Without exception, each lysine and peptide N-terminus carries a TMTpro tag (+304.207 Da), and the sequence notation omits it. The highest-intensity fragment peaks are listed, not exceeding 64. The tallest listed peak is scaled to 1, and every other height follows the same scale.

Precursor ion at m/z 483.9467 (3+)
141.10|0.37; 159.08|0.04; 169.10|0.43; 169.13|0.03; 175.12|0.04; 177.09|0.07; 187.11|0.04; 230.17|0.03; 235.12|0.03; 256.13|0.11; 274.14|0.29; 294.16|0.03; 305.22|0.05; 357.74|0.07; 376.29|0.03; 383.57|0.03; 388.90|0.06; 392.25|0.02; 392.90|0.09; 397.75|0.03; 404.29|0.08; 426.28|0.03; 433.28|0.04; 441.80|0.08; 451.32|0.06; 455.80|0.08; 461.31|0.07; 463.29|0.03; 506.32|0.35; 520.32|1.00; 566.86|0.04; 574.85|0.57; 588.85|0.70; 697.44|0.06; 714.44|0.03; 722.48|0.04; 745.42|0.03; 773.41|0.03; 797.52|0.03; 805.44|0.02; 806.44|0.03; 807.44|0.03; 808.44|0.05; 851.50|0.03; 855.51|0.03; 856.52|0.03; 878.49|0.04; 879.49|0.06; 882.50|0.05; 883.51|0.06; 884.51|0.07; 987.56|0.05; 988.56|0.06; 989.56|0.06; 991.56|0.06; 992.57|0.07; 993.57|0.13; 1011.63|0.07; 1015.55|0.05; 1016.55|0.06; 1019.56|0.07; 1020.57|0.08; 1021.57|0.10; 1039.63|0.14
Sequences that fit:
#1 VGPRPVEHPAS, probability 0.99
Modifications: only the fixed ones
Chemical formula: C58[13C]7H105N17[15N]2O18
Precursor mass error: +8.4 ppm
Intensity explained: 56%
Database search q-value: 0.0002
Source protein: KICSTOR complex protein kaptin (Kptn, Q8VCX6)
Position in protein: 420-430
Protein's organism: Mus musculus
Observed mass: 1448.818 Da
Peak annotations: int(PA-CO) = 141.10, y2-H2O = 159.08, int(PA) = 169.10, y2 = 177.09, int(HP) = 235.12, y3-H2O = 256.13, y3 = 274.14, tag ion = 305.22, b4++ = 357.74, a1 = 376.29, b5-NH3++ = 397.75, b1 = 404.29, b6++ = 455.80, b2 = 461.31, b7++ = 520.32, b8++ = 588.85, b4-NH3 = 697.44, a7 = 1011.63, b7 = 1039.63

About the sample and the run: The sample under study is from Mus musculus. Protein digestion was performed with trypsin. Recorded with HCD fragmentation (instrument: Orbitrap Exploris 480).